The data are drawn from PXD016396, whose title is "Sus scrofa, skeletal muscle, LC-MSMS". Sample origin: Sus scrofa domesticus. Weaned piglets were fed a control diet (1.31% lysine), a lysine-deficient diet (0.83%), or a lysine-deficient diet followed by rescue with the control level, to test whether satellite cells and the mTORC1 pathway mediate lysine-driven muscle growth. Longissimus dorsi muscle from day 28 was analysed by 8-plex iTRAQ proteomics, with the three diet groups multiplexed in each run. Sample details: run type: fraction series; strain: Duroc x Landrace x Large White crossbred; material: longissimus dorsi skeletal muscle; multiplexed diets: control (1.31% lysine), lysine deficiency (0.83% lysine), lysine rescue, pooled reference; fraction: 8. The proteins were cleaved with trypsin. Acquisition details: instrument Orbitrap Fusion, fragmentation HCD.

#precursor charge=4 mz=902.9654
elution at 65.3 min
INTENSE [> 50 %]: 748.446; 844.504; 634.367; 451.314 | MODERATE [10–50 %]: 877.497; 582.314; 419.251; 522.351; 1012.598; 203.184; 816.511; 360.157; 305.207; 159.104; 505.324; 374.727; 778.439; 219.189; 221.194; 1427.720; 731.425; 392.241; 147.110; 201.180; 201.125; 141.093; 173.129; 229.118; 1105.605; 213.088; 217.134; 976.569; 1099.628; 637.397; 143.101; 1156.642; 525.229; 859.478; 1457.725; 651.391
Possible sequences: {"(+304.21)-SLEPLPASGPDFGGLGEEAEFVEVEPEAK(+304.21)": "very high, 99%"}
Mods: an iTRAQ 8-plex tag on the N-terminus and an iTRAQ 8-plex tag on K29
Bonds covered: 15 of 28
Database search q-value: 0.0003
Measured neutral mass: 3607.832 Da
Order taken from the database: P6-A7, P10-V22
Labelled peaks: 213.09 int PD; 229.12 int VE; 374.73 y4^2+; 392.24 b1; 451.31 y1; 505.32 b2; 522.35 y2; 525.23 int PASGPD; 634.37 b3; 651.39 y3; 731.43 b4; 748.45 y4; 816.51 a5; 844.50 b5; 859.48 y5-H2O; 877.50 y5; 976.57 y6; 1012.60 b7; 1099.63 b8; 1105.61 y7; 1156.64 b9